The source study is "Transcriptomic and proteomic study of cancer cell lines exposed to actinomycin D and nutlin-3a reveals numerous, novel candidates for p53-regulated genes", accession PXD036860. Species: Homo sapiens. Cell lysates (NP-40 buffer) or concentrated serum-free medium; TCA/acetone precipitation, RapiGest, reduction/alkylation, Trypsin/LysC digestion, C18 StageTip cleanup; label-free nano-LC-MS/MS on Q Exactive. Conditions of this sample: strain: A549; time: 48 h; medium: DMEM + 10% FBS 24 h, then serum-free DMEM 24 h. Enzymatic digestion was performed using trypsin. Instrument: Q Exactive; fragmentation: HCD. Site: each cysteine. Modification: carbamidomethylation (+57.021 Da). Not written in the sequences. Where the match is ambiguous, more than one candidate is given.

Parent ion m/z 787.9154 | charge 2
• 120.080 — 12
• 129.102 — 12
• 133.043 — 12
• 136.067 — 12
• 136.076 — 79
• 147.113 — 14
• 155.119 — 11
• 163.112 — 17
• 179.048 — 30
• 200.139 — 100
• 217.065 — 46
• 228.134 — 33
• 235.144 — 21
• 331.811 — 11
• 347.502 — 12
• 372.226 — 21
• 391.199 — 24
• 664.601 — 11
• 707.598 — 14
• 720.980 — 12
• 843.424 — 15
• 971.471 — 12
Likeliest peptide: NIYVLQELDNPGAK at M+1 (good)
Share of listed intensity explained: 58%
Residues whose order the peaks leave open: N1-I2, V4-L5, E7-N10, P11-A13
Annotation:
y1-18 129.10
immonium Y 136.08
y1 147.11
a2 200.14
b2 228.13
y4 372.23
b3 391.20
y8 843.42
y9 971.47